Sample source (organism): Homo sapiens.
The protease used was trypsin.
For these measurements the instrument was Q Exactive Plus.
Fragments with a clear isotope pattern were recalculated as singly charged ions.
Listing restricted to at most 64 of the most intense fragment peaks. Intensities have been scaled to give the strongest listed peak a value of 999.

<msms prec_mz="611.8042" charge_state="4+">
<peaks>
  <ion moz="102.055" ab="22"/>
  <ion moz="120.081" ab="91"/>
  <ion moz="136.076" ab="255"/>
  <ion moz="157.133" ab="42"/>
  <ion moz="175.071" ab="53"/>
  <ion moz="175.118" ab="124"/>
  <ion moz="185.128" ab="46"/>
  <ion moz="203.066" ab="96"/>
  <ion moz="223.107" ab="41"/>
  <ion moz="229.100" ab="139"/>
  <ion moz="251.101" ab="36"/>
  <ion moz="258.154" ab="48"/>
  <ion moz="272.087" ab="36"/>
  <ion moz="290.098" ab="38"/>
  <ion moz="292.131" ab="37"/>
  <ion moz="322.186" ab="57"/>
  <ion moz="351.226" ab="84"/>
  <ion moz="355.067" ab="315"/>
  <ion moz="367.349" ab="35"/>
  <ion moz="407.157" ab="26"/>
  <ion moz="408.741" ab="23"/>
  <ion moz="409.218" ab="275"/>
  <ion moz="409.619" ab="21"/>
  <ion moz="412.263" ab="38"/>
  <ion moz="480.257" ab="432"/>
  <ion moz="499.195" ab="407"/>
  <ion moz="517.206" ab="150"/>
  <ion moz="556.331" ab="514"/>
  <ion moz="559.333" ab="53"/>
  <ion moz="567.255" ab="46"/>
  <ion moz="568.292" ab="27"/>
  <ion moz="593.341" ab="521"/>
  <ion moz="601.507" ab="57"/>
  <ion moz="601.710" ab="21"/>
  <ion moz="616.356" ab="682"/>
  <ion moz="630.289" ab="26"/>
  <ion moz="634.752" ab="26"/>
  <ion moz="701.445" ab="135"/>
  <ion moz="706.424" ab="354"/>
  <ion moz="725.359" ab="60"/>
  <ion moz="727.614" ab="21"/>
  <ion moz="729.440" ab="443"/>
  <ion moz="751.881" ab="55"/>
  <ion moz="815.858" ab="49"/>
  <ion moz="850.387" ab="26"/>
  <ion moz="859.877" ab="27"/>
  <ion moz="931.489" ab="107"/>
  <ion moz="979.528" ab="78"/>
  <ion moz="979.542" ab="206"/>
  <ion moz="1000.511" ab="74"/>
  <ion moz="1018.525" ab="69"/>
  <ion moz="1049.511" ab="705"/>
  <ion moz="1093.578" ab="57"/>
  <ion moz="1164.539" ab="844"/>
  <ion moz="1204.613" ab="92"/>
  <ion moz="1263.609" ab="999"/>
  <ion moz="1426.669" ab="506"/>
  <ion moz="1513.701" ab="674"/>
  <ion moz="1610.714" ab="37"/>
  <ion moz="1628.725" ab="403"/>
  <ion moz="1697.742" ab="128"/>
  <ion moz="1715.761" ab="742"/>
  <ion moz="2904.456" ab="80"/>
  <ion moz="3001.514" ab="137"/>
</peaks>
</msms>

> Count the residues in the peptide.
Residue count: 22.

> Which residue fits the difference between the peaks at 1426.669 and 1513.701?
That is a gap of 87.032, so it matches serine (S) (residue mass 87.032).

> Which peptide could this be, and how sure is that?
LRAAFGISDSYVDGSSFDPQRR (prob. 0.98)

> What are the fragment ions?
Imm-F at 120.08; Imm-Y at 136.08; internal SS at 175.07; y(1) at 175.12; internal SD at 203.07; internal SY-CO at 223.11; internal SY at 251.10; internal SDS-H2O at 272.09; internal SDS at 290.10; b(8)²⁺ at 408.74; b(4) at 412.26; y(4) at 556.33; b(5) at 559.33; b(6) at 616.36; a(7) at 701.45; b(7) at 729.44; b(10)-H2O at 1000.51; b(10) at 1018.53; y(9) at 1049.51; y(10) at 1164.54; y(11) at 1263.61; y(12) at 1426.67; y(13) at 1513.70; y(14)-H2O at 1610.71; y(14) at 1628.73; y(15)-H2O at 1697.74; y(15) at 1715.76

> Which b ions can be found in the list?
b4, b5, b6, b7, b8 and b10.

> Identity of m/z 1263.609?
m/z 1263.609 is y(11): the last 11 residues (VDGSSFDPQRR), charge 1+.

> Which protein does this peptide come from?
Serine/arginine repetitive matrix protein 2 (SRRM2, Q9UQ35), residues 135 to 156.

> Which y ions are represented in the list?
y1, y4, y9, y10, y11, y12, y13, y14 and y15.